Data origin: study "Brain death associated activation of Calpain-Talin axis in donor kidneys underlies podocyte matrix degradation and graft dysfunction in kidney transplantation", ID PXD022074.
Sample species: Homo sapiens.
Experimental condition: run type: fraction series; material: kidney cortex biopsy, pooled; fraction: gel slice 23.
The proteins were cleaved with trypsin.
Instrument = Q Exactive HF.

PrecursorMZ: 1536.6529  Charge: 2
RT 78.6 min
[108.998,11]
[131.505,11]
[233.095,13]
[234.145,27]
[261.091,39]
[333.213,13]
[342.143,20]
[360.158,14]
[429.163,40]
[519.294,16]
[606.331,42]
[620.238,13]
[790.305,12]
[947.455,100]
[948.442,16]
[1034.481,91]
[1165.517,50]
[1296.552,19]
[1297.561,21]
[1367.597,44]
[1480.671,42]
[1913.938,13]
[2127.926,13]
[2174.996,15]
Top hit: EMVYDC[+57.0215]TSSSFDGIIAMMSPEDSWVSK
Reliability: 90%
Competing matches: -
Calculated monoisotopic mass: 3071.2908 Da
Mass error: +0.1 ppm
Explained intensity: 89%
Backbone bonds with an ion: 12 of 26
Source protein: Transcription elongation factor SPT4 (SUPT4H1, P63272)
Taxon: Homo sapiens
Neutral mass: 3071.291 Da
Annotated peaks:
234.15 → y(2)
333.21 → y(3)
519.29 → y(4)
606.33 → y(5)
947.46 → y(8)
1034.48 → y(9)
1165.52 → y(10)
1296.55 → y(11)
1367.60 → y(12)
1480.67 → y(13)
261.09 → b(2)
360.16 → b(3)
948.44 → y(17)-NH3++
342.14 → b(3)-H2O
620.24 → b(5)-H2O
233.10 → a(2)
429.16 → SPED internal
1297.56 → y(11) M+1